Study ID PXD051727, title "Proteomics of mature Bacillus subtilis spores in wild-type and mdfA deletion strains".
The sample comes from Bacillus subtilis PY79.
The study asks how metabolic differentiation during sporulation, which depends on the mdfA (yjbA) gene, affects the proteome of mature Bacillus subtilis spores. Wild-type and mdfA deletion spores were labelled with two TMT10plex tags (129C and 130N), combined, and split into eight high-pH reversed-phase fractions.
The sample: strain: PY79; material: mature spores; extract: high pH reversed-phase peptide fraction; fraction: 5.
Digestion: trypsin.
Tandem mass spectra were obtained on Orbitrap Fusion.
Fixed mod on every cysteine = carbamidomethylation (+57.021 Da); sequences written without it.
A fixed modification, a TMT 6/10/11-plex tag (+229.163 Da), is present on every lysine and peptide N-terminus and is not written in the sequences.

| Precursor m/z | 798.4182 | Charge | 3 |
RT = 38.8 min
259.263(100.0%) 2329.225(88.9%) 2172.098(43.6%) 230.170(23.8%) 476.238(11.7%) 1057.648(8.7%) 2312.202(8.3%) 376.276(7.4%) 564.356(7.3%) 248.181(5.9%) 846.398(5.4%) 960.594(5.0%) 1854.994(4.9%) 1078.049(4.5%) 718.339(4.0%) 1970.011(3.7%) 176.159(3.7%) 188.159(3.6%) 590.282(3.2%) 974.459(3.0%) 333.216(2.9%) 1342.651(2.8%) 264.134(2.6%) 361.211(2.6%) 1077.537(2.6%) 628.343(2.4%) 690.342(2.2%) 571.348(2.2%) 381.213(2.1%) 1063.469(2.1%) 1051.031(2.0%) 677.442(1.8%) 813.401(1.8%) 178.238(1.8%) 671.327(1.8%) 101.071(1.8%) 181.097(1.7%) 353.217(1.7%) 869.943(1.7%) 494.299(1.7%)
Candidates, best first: {"MDNQQQSQM[+15.9949]PPSVISTK": "90%"}
Monoisotopic mass: 2392.2132 Da
Precursor mass error: +8.2 ppm
Explained intensity: 23%
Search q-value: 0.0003
Species: Bacillus subtilis
Peak identities: 101.071 is Imm-Q, 230.170 is tag ion, 333.216 is a1+, 361.211 is b1+, 376.276 is y1+, 476.238 is b2+, 564.356 is y3+, 590.282 is b3+, 677.442 is y4+, 690.342 is a4+, 718.339 is b4+, 846.398 is b5+, 960.594 is y7+, 974.459 is b6+, 1057.648 is y8+